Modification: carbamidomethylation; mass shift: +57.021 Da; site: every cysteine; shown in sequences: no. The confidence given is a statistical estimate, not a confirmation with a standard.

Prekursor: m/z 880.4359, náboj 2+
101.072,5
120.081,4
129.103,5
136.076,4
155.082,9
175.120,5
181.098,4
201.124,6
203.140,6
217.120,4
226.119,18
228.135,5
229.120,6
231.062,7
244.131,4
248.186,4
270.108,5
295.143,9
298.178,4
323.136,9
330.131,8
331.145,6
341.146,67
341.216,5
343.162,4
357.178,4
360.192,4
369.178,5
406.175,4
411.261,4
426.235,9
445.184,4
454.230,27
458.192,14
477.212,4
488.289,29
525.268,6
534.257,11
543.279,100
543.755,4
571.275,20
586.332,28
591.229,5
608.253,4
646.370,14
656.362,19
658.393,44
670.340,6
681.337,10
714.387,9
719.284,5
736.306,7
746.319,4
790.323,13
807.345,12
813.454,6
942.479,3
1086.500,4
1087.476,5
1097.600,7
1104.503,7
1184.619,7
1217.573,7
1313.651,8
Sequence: CGINYQAPTVIPGADLA (prob. 0.99)
PTMs: only the fixed ones; Chemical formula: C77H122N20O25S; Mass error: -2.2 ppm; Intensity explained: 49%; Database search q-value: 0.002; Protein match: Tubulin alpha chain (AXG93_2953s1050, A0A176WM50); Position in protein: 344-360; Taxon: Marchantia polymorpha; Measured neutral mass: 1758.857 Da; Residues the ladder does not order: C1-I3, P8-V10, P12-D15, L16-A17
Annotated peaks: imm. Q = 101.072 | imm. Y = 136.076 | y_2 = 203.140 | int(PGA) = 226.119 | int(PTV) = 298.178 | b_3 = 331.145 | int(PGAD) = 341.146 | int(GADL) = 357.178 | int(NYQ) = 406.175 | int(PTVI) = 411.261 | b_4 = 445.184 | int(PGADL) = 454.230 | int(NYQA) = 477.212 | y_6-H2O = 525.268 | y_6 = 543.279 | b_5-NH3 = 591.229 | b_5 = 608.253 | y_7 = 656.362 | b_6-NH3 = 719.284 | b_6 = 736.306 | b_7-NH3 = 790.323 | b_7 = 807.345 | b_10-H2O = 1086.500 | b_10-NH3 = 1087.476 | b_10 = 1104.503

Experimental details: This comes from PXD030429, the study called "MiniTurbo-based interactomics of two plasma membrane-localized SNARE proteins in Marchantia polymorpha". Species: Marchantia polymorpha. Proteins were digested with trypsin. Acquired on Q Exactive with HCD.